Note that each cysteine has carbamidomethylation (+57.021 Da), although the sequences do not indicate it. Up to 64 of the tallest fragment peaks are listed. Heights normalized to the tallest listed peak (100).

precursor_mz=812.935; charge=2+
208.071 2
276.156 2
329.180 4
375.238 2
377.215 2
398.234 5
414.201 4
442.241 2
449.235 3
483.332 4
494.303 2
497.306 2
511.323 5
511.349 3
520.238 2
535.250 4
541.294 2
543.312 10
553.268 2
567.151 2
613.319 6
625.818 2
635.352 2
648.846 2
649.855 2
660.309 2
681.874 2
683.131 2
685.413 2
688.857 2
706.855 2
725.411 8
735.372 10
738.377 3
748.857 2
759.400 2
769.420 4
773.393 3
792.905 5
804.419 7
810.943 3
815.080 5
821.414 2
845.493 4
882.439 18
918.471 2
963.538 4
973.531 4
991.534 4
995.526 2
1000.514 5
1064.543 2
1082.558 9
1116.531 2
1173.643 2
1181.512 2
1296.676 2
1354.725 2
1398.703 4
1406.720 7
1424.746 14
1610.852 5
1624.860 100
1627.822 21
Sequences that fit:
1. SIQK[hydroxyisobutyryl]SIFTVCLDK (good, 90%)
Mods: hydroxyisobutyrylation on K4 | Formula: C72H121N17O23S | Theoretical neutral mass: 1623.8542 Da | Share of listed intensity explained: 60% | Cleavages seen: 10 of 12 | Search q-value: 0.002 | Protein: Carnitine O-acetyltransferase (Crat, P47934) | Residues: 278-290 | Taxon: Mus musculus | Measured neutral mass: 1623.855 Da | Residues the ladder does not order: L11-K13
Annotated peaks:
1624.860 → precursor
882.439 → y7
1424.746 → y11
735.372 → y6
543.312 → b4
1082.558 → y9
725.411 → b6-H2O
804.419 → precursor-NH3²⁺
1406.720 → y11-H2O
613.319 → b5-NH3
991.534 → b8
535.250 → y4
769.420 → y12²⁺
973.531 → b8-H2O
329.180 → b3
1064.543 → y9-H2O
625.818 → b10²⁺
995.526 → y8
1296.676 → y10
648.846 → y10²⁺

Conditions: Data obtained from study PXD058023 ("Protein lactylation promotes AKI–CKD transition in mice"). Sample species: Mus musculus. Recorded for this sample: material: kidney. The enzyme used for digestion was trypsin. Source instrument: timsTOF Pro. Charge deconvolution was applied to those fragments whose charge was readable.